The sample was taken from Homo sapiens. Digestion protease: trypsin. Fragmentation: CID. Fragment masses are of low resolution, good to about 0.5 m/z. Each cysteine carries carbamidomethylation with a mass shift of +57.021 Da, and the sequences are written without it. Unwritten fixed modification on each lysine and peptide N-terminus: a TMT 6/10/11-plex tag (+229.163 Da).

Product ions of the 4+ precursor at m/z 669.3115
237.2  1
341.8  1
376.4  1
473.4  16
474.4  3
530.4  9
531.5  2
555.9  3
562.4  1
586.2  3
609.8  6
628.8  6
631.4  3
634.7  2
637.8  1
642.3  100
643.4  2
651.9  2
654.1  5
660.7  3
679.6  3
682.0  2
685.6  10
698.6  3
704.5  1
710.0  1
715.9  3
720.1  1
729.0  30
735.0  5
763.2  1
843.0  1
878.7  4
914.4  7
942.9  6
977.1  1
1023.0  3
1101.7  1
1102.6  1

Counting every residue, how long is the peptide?
20 residues long.

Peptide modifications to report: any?
No reportable modification.

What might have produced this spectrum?
GPLPTDCCHEQCAAGCTGPK
Match probability: 0.99

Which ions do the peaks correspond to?
473.4,y2
474.4,y2 iso1
530.4,y3
531.5,y3 iso1
631.4,y4
660.7,y15³⁺
878.7,b13²⁺
914.4,b14²⁺
942.9,b15²⁺

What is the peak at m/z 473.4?
Peak at m/z 473.4, assigned y2: the last 2 residues (PK), charge 1+.